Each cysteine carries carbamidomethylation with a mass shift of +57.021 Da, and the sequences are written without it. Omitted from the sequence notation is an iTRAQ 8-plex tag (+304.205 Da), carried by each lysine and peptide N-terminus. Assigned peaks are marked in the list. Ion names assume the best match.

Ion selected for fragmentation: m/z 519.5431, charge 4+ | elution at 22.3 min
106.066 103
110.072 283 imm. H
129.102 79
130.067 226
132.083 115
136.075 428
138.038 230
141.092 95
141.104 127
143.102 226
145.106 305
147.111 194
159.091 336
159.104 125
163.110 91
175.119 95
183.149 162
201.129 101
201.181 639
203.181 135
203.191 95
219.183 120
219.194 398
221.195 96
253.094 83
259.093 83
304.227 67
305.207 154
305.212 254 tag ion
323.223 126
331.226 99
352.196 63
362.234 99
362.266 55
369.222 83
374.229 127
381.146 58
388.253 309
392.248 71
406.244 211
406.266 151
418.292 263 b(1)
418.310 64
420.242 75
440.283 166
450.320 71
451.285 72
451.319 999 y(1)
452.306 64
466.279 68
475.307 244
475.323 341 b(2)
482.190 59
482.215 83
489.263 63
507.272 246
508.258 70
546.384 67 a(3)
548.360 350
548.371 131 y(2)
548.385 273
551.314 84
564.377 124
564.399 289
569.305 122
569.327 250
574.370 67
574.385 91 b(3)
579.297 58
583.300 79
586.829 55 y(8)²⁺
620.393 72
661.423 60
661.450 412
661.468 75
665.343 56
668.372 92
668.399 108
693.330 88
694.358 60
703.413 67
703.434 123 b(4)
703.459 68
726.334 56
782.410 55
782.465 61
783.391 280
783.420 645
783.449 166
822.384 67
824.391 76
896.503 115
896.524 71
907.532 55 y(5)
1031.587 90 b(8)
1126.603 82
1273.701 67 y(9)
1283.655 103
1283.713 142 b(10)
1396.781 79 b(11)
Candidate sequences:
  LGVEVTGAHDLMPK	99%
Elemental formula: C78[13C]14H155N23[15N]2O26S | Precursor mass error: -13.1 ppm | Backbone bonds with an ion: 12 of 13 | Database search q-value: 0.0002 | Precursor neutral mass: 2074.143 Da

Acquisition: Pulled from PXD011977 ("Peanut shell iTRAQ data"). Sample: Arachis hypogaea. The sample: run type: fraction series; material: shell; extract: high-pH reversed-phase peptide fraction; itraq channels: mixed treatment conditions. Proteins were proteolysed with trypsin. Analysis was carried out on TripleTOF 5600.